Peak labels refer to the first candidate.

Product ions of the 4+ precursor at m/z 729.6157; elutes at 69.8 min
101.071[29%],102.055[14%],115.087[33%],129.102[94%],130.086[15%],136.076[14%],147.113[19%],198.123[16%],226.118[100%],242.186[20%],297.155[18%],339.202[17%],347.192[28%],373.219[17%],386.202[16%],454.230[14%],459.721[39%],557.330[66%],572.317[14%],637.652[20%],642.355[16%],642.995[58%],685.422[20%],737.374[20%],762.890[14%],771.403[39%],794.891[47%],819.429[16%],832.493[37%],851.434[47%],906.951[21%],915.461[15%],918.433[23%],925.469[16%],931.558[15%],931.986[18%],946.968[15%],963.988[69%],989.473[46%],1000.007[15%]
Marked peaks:
y1 +K 147.113
y3 +AE 347.192
y5 +PI 557.330
y6 +K 685.422
y7 +F 832.493
y8 +V 931.558
y12^2 737.374
y13^2 +D 794.891
y14^2 +I 851.434
y15^2 +Q 915.461
y16^2 +P 963.988
y16^3 642.995
b2 +LK 242.186
b7 642.355
b8 +E 771.403
b8^2 386.202
b9 +M(ox) 918.433
b9^2 459.721
b10 +A 989.473
y1-H2O 129.102
y1-NH3 130.086
y13-CH4SO^2 762.890
y14-CH4SO^2 819.429
y15-NH3^2 906.951
y16-CH4SO^2 931.986
b4-NH3 339.202
b10-CH4SO 925.469
PQ-CO internal 198.123
PQ internal 226.118
APQ internal 297.155
PQID internal 454.230
Imm-Q 101.071
Imm-E 102.055
Imm-Y 136.076
Proposed sequence: LKGGTNAEM(ox)APQIDYTM(ox)MVFKPIAEK (confidence 55%); or LKGGTNAEM(ox)APQIDYTMM(ox)VFKPIAEK (confidence 40%)
Taxon: Mus musculus
Precursor neutral mass: 2914.434 Da

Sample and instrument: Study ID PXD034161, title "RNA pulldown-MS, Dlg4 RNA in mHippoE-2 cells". Species of origin: Mus musculus. Conditions of this sample: strain: mHippoE-2; material: hippocampal cell line lysate; extract: RNA pulldown, streptavidin-agarose, biotin elution. For digestion, trypsin was used. Which instrument? Q Exactive HF.